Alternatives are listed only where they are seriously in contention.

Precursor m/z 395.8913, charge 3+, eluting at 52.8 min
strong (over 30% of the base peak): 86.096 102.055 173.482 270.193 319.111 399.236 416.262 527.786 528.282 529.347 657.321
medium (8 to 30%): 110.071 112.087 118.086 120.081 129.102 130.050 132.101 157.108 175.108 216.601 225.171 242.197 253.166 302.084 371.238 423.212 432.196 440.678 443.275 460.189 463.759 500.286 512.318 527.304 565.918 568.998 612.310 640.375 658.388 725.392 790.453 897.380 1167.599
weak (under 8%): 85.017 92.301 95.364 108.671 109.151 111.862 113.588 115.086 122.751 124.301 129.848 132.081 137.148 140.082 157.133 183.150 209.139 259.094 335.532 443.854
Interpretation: RLEEELRQL [0.99]
Formula: C50H88N16O17 | Monoisotopic mass: 1184.6513 Da | Precursor mass error: +0.6 ppm | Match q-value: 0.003 | Neutral mass: 1184.652 Da
Interpreted peaks:
mz,ion
528.28,b4
86.10,L/I immonium
399.24,b3
529.35,y4
657.32,b5
416.26,y3
270.19,b2
102.06,E immonium
527.79,b8++
512.32,y4-NH3
500.29,a4
132.10,y1
658.39,y5
242.20,a2
253.17,b2-NH3
371.24,a3
112.09,R-NH3 immonium
463.76,b7++
640.38,y5-H2O
259.09,internal-EE

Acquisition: The sample material stems from Homo sapiens. Experimental condition: run type: fraction series; strain: SK-N-MC expressing HLA-A*02:01; material: cells; health: Ewing sarcoma; treatment: untreated; extract: HLA class I peptides (bb7.2 immunoprecipitation); fraction: 10. No enzymatic digestion preceded the measurement of these peptides. These spectra were measured on Orbitrap Fusion.